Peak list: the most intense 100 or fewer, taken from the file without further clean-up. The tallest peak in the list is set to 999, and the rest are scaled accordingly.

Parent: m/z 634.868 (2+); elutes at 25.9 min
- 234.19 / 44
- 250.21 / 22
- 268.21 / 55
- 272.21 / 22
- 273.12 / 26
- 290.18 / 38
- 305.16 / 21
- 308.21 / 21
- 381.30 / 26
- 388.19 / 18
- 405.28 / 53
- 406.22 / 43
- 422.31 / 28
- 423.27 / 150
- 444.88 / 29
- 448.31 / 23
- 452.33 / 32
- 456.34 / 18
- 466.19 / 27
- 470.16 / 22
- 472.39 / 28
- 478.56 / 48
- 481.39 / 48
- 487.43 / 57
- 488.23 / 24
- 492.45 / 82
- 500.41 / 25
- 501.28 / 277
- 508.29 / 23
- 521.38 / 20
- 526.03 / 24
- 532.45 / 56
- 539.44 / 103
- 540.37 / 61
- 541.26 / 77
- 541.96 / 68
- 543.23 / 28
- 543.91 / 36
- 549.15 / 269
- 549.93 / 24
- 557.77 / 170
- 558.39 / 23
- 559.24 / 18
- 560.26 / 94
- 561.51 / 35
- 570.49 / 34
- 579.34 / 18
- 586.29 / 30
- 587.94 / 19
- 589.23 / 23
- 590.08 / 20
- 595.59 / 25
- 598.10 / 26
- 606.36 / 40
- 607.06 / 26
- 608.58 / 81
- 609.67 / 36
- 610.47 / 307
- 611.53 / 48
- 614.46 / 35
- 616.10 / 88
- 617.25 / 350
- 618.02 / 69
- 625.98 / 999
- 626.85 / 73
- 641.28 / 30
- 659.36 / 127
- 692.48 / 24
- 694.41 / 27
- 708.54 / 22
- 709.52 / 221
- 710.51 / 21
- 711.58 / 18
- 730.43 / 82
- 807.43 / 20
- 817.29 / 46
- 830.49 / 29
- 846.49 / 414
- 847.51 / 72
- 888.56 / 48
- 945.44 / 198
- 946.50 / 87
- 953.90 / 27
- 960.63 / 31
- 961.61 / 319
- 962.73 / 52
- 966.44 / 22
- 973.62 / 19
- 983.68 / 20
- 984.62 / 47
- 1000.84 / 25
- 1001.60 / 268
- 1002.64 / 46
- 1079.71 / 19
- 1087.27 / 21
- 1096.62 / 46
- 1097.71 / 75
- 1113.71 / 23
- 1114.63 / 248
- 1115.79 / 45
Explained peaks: p-18(2+) = 625.98 | y8 = 846.49 | y9 = 961.61 | y6 = 610.47 | b10(2+) = 501.28 | b10 = 1001.60 | b11 = 1114.63 | y7 = 709.52 | b11(2+) = 557.77 | b4 = 423.27 | b6 = 659.36 | y5 = 539.44 | b5 = 560.26 | b7 = 730.43 | b10-18(2+) = 492.45 | y8 iso1 = 847.51 | y2 = 268.21 | b4-18 = 405.28 | y9 iso1 = 962.73 | y6 iso1 = 611.53 | b9 = 888.56 | b10-17 = 984.62 | b10 iso1 = 1002.64 | b11-18 = 1096.62 | b11 iso1 = 1115.79 | b3-18 = 290.18 | y4 = 452.33 | b6-18 = 641.28 | b5-17 = 543.23 | y3 = 381.30 | y7-17 = 692.48 | y2-18 = 250.21 | y7 iso1 = 710.51 | b3 = 308.21 | y5-18 = 521.38 | y10-18 = 1079.71
Leading candidate: GNK[+8.0142]DHVASALIK[+8.0142]
Reliability: secure
PTMs: a heavy SILAC label on K3 and a heavy SILAC label on K12; Formula: C42[13C]12H93N13[15N]4O17; Calculated mass: 1267.7219 Da; Matched intensity: 61%; Backbone bonds with an ion: 9 of 11; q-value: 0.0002; From protein: 5-methyltetrahydropteroyltriglutamate--homocysteine methyltransferase (metE, A6QE38); Residues: 101-112; Precursor neutral mass: 1267.721 Da

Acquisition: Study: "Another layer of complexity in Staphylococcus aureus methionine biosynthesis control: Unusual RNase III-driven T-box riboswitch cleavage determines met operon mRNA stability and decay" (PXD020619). Sample: Staphylococcus aureus subsp. aureus str. Newman. Proteolysis was carried out with trypsin. Ions fragmented via CID. Fragment tolerance: 0.5 m/z.